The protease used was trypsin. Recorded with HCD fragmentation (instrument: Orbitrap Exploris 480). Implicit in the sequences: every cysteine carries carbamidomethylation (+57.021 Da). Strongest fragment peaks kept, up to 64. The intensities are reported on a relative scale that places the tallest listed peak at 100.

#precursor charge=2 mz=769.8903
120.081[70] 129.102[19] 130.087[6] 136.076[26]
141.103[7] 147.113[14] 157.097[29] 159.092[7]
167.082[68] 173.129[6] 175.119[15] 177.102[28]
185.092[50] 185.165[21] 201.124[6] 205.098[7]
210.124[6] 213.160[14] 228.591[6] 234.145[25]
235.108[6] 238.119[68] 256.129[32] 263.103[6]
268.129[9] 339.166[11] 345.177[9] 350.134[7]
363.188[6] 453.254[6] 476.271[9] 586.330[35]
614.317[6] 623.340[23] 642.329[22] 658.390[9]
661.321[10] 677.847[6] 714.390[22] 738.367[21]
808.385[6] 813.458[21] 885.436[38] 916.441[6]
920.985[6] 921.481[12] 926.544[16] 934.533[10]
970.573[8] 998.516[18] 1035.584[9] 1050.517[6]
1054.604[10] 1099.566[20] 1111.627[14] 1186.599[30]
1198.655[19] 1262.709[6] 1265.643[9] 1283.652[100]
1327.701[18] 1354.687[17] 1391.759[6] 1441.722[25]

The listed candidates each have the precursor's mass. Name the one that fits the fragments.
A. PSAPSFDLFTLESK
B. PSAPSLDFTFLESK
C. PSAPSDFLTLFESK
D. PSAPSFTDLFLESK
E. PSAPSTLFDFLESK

PSAPSTLFDFLESK, choice E. For the b and y ions, the match counts are 13 for A, 15 for B, 14 for C, 15 for D and 18 for E.

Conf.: 99%
Marked peaks: imm F 120.081; y1-H2O 129.102; y1-NH3 130.087; y1 147.113; a2 157.097; b2-H2O 167.082; b2 185.092; y2 234.145; internal-FD-CO 235.108; b3-H2O 238.119; b3 256.129; internal-FD 263.103; y3-H2O 345.177; y3 363.188; y4 476.271; y5 623.340; y11²⁺ 642.329; internal-PSTLFD 661.321; y12²⁺ 677.847; y6 738.367; y7 885.436; b9 916.441; y8 998.516; y9 1099.566; y10 1186.599; y11-H2O 1265.643; y11 1283.652; y12 1354.687; y13 1441.722